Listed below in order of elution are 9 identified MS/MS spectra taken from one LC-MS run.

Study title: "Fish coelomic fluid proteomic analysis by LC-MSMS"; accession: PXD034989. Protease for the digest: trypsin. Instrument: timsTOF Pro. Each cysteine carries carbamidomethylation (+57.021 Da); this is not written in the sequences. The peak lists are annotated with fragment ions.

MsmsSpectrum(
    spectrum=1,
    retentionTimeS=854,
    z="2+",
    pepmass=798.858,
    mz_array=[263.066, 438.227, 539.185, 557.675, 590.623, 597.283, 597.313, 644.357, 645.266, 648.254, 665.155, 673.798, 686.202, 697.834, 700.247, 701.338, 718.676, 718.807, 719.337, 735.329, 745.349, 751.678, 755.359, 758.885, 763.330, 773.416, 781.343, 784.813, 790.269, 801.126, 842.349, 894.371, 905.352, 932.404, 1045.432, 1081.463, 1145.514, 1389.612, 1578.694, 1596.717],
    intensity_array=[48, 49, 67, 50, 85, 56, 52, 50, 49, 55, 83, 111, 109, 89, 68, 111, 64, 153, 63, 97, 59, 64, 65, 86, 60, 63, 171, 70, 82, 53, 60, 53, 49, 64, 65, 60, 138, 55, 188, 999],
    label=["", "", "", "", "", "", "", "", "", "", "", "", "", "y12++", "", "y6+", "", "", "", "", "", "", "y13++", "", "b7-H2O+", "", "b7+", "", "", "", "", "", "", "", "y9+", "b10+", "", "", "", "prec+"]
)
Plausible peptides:
1. SDHIVNDDGQGHFR (confidence 0.90)

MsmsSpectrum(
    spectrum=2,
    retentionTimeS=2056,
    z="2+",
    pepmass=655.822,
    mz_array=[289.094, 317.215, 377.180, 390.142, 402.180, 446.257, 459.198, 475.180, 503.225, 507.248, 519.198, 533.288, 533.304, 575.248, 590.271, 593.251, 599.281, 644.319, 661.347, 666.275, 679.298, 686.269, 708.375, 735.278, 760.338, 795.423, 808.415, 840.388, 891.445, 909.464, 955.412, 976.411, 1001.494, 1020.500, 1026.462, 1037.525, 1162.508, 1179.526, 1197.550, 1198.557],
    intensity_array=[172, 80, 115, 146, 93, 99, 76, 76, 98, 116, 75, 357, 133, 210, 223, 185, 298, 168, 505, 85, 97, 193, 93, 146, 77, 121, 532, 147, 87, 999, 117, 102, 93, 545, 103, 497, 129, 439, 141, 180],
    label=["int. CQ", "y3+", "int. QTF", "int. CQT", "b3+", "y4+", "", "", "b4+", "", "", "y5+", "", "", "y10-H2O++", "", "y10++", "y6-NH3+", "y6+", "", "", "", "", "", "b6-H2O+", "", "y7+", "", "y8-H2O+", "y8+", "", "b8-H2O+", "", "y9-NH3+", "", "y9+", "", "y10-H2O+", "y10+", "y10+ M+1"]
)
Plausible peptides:
1. ICQTFQSEIGK (confidence 0.99)

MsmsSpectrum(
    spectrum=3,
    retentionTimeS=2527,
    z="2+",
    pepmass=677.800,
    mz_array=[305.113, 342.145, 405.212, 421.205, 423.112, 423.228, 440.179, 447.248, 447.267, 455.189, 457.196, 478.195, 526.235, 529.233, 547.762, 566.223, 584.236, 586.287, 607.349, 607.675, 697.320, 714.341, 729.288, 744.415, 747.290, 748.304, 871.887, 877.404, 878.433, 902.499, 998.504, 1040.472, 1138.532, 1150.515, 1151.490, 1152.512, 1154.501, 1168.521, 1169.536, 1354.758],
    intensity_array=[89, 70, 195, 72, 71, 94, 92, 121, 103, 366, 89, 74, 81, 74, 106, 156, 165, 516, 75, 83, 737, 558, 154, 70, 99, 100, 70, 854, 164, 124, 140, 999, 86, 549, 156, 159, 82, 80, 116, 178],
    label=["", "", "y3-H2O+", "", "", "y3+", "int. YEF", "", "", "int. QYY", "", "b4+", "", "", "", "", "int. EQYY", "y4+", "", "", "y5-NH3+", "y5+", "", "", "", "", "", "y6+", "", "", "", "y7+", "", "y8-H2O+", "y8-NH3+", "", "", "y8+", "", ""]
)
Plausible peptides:
1. GEQYYQYEFK (confidence 0.99)

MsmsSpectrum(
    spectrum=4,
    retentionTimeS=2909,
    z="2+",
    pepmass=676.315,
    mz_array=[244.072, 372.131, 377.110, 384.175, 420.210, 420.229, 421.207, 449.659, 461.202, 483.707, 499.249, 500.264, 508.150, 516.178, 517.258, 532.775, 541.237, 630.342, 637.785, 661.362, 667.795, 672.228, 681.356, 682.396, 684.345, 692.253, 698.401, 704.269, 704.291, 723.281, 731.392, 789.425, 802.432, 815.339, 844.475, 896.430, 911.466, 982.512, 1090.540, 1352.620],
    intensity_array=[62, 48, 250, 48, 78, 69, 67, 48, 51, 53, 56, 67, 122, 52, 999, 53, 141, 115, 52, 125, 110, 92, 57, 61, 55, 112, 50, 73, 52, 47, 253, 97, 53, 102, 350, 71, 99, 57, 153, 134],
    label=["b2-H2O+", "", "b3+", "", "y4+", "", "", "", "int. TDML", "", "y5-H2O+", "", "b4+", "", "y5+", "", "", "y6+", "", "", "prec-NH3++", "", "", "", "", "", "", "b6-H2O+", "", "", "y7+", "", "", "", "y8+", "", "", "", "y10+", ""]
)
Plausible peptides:
1. CTDMLTIPGSEK (confidence 0.99)

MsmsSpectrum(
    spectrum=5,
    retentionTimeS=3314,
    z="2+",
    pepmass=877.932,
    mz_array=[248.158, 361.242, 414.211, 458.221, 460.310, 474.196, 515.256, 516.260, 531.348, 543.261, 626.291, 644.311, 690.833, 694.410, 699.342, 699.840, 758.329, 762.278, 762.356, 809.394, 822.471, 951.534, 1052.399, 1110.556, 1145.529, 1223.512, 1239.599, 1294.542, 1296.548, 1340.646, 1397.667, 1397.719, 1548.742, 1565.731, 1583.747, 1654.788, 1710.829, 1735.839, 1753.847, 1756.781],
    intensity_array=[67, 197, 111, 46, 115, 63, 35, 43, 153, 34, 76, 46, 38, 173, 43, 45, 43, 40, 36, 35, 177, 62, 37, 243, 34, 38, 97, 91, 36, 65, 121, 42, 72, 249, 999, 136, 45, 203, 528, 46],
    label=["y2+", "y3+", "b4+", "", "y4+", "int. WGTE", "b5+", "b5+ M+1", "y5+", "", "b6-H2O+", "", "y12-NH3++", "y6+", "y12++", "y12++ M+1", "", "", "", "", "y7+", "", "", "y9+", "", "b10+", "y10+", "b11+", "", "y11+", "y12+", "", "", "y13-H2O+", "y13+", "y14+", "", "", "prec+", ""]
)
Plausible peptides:
1. VAWGTECQQYAVITK at M+1 (confidence 0.90)

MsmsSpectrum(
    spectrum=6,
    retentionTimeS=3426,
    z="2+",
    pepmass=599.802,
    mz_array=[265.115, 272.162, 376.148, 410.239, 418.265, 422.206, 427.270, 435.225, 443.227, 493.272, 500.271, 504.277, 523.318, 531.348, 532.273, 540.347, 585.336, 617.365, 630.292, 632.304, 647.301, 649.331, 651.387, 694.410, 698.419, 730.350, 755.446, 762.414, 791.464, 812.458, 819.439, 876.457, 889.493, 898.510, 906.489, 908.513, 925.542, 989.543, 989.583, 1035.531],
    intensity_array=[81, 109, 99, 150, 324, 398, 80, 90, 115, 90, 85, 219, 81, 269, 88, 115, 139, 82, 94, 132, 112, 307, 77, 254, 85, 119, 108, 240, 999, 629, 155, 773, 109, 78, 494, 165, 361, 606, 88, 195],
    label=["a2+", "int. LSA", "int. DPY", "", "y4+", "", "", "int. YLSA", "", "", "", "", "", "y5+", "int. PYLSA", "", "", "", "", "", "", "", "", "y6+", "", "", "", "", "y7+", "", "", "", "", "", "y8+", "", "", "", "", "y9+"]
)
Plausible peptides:
1. YEDPYLSALK (confidence 0.98)

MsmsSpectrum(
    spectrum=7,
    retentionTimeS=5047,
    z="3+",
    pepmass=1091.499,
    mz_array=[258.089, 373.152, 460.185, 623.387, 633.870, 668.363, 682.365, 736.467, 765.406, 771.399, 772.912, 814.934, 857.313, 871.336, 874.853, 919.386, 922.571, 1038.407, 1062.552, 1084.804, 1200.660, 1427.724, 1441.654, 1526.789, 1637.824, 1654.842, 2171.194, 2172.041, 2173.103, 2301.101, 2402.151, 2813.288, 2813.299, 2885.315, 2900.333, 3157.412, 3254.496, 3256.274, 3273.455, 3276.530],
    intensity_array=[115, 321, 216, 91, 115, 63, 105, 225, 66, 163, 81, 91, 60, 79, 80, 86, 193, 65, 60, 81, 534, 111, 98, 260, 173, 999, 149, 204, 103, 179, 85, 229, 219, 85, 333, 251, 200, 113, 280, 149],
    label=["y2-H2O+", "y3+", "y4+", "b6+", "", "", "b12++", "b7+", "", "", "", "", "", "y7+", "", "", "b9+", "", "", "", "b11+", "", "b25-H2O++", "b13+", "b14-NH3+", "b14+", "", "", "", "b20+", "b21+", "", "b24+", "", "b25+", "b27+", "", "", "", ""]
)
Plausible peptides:
1. NLKPAVISVYDYYQPSDAFETTYM(+15.99)SPCP (confidence 0.90)

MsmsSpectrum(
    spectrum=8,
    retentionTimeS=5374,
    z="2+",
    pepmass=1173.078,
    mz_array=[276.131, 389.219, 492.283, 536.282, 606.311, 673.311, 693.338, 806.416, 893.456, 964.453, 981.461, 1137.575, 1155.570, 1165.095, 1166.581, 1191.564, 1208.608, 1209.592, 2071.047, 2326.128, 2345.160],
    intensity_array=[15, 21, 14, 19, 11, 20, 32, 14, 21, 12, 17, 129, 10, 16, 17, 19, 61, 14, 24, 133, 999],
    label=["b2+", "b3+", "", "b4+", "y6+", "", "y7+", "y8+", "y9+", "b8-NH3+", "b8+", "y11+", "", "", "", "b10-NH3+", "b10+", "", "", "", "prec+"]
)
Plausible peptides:
1. QFLFTDTQNLPFSLSDGSTVK (confidence 0.90)

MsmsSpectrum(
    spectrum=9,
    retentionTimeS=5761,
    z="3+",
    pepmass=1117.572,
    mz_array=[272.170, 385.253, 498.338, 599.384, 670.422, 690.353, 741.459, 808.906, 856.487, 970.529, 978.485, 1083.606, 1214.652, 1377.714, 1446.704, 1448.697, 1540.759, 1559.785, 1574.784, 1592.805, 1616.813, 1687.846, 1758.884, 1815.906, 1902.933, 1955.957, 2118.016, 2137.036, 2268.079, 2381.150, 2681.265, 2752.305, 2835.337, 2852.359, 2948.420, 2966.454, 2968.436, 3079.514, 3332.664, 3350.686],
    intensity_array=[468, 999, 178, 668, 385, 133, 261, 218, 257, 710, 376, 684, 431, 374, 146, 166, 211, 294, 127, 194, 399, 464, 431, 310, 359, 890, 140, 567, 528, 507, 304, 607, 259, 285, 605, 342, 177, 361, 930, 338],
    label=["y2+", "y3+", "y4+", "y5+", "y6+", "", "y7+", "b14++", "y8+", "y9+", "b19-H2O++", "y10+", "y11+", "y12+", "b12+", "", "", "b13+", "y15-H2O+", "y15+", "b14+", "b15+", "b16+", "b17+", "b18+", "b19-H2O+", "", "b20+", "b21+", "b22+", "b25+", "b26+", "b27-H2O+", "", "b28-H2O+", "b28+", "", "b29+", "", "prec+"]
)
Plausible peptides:
1. ALQLDYYHTPLMIGAAGSAYMINDAATILPR (confidence 0.99)